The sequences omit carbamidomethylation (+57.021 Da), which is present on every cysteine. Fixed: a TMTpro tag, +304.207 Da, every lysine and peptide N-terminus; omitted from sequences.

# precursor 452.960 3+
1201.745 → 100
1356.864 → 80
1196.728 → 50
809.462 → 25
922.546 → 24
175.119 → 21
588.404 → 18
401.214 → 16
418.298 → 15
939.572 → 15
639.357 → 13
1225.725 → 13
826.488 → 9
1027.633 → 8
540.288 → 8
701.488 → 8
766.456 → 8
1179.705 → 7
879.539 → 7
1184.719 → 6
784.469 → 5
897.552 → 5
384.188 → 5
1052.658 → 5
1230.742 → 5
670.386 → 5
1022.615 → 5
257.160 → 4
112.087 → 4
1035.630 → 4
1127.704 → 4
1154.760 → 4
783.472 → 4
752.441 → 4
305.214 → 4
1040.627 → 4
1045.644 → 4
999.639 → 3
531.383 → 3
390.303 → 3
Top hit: LLGLVRPER 99%
Formula: C55[13C]7H110N16[15N]2O15
Monoisotopic mass: 1355.8574 Da
Bonds covered: 6 of 8
Species: Rattus norvegicus
Observed mass: 1355.858 Da
Peak labels: 1356.864 is precursor, 809.462 is y7-NH3, 922.546 is y8-NH3, 175.119 is y1, 588.404 is b3, 401.214 is y3, 418.298 is b1, 939.572 is y8, 639.357 is y5-NH3, 826.488 is y7, 540.288 is y4-NH3, 701.488 is b4, 384.188 is y3-NH3, 257.160 is y6^3, 112.087 is immonium R-NH3, 752.441 is y6-NH3, 305.214 is whole tag, 531.383 is b2, 390.303 is a1

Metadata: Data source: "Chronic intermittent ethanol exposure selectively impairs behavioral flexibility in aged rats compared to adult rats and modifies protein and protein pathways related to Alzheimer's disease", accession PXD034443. The sample was sourced from Rattus norvegicus. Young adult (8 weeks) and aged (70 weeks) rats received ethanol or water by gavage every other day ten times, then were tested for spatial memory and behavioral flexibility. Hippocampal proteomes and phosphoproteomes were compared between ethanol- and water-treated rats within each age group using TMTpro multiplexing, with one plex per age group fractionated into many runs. Conditions of this sample: material: hippocampus; time: young adult (8 weeks old at start); tmt mix: ethanol gavage and water gavage rats; fraction: 21. The protease here was trypsin. These spectra were measured on Q Exactive HF.